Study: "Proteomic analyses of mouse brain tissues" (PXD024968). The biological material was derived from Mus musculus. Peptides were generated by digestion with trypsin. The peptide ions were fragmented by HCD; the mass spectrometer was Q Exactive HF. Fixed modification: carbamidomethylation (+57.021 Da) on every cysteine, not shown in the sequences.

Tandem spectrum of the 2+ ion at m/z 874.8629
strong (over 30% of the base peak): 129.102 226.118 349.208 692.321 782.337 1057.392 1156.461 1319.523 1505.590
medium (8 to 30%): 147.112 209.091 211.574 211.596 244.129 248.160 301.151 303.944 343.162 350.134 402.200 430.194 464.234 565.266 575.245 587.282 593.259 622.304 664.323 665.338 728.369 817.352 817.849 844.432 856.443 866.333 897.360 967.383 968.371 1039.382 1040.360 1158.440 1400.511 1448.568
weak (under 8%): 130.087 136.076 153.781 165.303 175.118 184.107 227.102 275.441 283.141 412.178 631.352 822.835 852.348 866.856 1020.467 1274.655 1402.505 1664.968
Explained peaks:
129.102: y1-H2O
130.087: y1-NH3
136.076: imm(Y)
147.112: y1
226.118: b2-H2O
227.102: b2-NH3
244.129: b2
248.160: y2
283.141: b3-H2O
301.151: b3
349.208: y3
350.134: internal GEY
402.200: a4
412.178: b4-H2O
430.194: b4
464.234: y4
565.266: a5
575.245: b5-H2O
593.259: b5
622.304: y6
692.321: b6
782.337: y7
817.352: y14(2+)
817.849: y14(2+) M+1
852.348: b7
897.360: y8
967.383: b8
1039.382: y9-H2O
1040.360: y9-NH3
1057.392: y9
1156.461: y10
1319.523: y11
1400.511: b12
1448.568: y12
1505.590: y13
Proposed peptide: DKGEYVCDCGTDTTK - secure
Precursor error: +4.8 ppm | Explained intensity: 78% | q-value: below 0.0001 | Organism: Mus musculus | Measured neutral mass: 1747.711 Da